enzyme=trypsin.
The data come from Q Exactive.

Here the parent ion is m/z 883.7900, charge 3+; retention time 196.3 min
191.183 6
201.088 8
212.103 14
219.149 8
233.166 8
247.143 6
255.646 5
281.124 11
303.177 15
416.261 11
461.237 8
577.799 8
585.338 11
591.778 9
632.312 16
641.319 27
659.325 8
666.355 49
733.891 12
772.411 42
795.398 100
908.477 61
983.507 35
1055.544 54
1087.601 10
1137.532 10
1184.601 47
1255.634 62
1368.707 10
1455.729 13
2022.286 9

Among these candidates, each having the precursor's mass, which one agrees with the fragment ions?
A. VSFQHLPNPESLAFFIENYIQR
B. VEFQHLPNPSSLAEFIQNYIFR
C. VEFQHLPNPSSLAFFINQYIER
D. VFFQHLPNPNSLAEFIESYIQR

Answer: D, VFFQHLPNPNSLAEFIESYIQR.

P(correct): 99%
Fragment matches: 303.177 -> y2+, 416.261 -> y3+, 666.355 -> y5+, 795.398 -> y6+, 908.477 -> y7+, 1055.544 -> y8+, 1184.601 -> y9+, 1255.634 -> y10+, 1368.707 -> y11+, 1455.729 -> y12+, 247.143 -> b2+, 659.325 -> b5+, 772.411 -> b6+, 983.507 -> b8+, 641.319 -> b11++, 632.312 -> b11-H2O++, 219.149 -> a2+, 201.088 -> int. AE, 212.103 -> int. PN, 461.237 -> int. LAEF